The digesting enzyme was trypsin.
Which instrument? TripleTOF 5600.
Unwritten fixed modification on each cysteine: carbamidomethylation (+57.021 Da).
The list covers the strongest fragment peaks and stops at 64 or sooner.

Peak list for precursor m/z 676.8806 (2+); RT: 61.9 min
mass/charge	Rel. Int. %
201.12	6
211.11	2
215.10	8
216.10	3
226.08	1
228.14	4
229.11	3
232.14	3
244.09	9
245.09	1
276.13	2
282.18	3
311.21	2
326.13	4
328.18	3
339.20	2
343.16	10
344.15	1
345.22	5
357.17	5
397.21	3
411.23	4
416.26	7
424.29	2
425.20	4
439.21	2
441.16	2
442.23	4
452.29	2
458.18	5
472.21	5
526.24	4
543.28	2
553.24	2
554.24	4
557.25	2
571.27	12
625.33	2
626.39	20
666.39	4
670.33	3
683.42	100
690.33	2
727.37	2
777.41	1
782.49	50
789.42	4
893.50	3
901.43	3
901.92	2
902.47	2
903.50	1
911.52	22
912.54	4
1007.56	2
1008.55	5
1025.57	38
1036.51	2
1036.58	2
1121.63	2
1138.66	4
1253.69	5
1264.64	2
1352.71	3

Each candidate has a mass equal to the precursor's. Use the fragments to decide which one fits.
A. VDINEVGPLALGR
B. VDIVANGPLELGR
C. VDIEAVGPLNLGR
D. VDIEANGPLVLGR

VDINEVGPLALGR, candidate A. b and y ions matched: 18 for A, 9 for B, 9 for C and 9 for D.

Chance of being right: 99%
Fragment annotation: y2 = 232.14; y3 = 345.22; y4 = 416.26; y6 = 626.39; y7 = 683.42; y8 = 782.49; y9 = 911.52; y10 = 1025.57; y11 = 1138.66; y12 = 1253.69; b2 = 215.10; b3 = 328.18; b4 = 442.23; b5 = 571.27; b6 = 670.33; b7 = 727.37; b10 = 1008.55; b11 = 1121.63; y7-NH3 = 666.39; y9-H2O = 893.50; y10-H2O = 1007.56; b4-NH3 = 425.20; b5-NH3 = 554.24; internal NE-H2O = 226.08; internal NE = 244.09; internal PLA = 282.18; internal GPLA = 339.20; internal DIN = 343.16; internal INE = 357.17; internal PLALG = 452.29